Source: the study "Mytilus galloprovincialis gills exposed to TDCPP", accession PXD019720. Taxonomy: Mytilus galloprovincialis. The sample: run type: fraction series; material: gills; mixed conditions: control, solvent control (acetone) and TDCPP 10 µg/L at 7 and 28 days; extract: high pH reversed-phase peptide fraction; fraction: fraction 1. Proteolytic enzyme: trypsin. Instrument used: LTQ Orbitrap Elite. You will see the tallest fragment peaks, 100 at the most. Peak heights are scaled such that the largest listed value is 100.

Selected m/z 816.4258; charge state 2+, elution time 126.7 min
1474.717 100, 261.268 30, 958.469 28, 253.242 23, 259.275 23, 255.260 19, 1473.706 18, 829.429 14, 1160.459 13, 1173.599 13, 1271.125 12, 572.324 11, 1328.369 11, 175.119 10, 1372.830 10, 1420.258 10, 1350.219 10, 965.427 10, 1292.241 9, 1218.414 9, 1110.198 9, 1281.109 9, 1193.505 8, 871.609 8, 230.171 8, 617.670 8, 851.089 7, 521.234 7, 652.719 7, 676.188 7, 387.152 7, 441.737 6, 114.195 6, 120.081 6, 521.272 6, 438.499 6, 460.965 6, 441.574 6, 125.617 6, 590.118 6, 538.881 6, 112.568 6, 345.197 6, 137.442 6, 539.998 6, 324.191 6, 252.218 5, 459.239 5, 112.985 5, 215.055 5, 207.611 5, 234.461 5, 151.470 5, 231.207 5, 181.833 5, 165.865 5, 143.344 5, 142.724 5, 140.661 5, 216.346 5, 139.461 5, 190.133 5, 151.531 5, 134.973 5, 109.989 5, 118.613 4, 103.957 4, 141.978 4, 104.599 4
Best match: (+229.16)-DNLQEEIETVGR
Match probability: 90%
Elemental formula: C65[13C]4H115N18[15N]O26; Error: +0.3 ppm; Cleavages seen: 6 of 11; Protein: Aspartate--tRNA ligase, cytoplasmic (MGAL_10B051379, A0A8B6CA44); Residues: 219-230; Precursor neutral mass: 1630.837 Da
Explained peaks: 175.119 y1; 1173.599 y10; 345.197 b1; 459.239 b2; 572.324 b3; 829.429 b5; 958.469 b6; 230.171 whole tag